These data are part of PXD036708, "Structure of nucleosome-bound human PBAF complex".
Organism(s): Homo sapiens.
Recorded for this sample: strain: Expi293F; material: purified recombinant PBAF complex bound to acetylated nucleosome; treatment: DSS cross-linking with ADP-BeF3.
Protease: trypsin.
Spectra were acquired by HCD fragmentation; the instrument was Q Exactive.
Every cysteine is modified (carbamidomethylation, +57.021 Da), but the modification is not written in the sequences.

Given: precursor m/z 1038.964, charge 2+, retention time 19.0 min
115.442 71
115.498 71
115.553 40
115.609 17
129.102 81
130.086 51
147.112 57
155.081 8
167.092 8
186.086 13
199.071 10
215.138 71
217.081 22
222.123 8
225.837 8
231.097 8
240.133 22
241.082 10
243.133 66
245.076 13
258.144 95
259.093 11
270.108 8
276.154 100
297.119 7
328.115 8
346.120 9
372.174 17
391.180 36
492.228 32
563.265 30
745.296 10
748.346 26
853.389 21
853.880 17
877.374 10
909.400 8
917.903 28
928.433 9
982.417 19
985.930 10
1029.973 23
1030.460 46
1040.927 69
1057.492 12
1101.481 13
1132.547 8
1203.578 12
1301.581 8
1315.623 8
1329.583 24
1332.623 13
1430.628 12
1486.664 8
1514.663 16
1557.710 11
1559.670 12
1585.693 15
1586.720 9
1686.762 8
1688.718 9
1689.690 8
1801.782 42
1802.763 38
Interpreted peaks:
147.11	y1
276.15	y2
391.18	y3
492.23	y4
563.27	y5
748.35	y7
877.37	y8
1132.55	y10
1203.58	y11
1332.62	y12
853.39	y16++
917.90	y17++
982.42	y18++
243.13	b2
372.17	b3
745.30	b7
1101.48	b10
1329.58	b12
1514.66	b14
1585.69	b15
1686.76	b16
1801.78	b17
129.10	y1-H2O
130.09	y1-NH3
258.14	y2-H2O
1315.62	y12-NH3
1430.63	y13-NH3
1688.72	y16-NH3
909.40	y17-NH3++
215.14	a2
1486.66	a14
1557.71	a15
1029.97	parent-H2O++
1030.46	parent-NH3++
186.09	internal GQ
199.07	internal ES-H2O
217.08	internal ES
231.10	internal EE-CO
241.08	internal EE-H2O
245.08	internal DE
259.09	internal EE
Peptide: IEESGNDEARVEGQATDEK 99%
Molecular formula: C82H133N25O38; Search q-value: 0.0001; Protein: SWI/SNF complex subunit SMARCC2 (SMARCC2, Q8TAQ2); Precursor neutral mass: 2075.913 Da; Stretches of unproven order: S4-D7, G13-Q14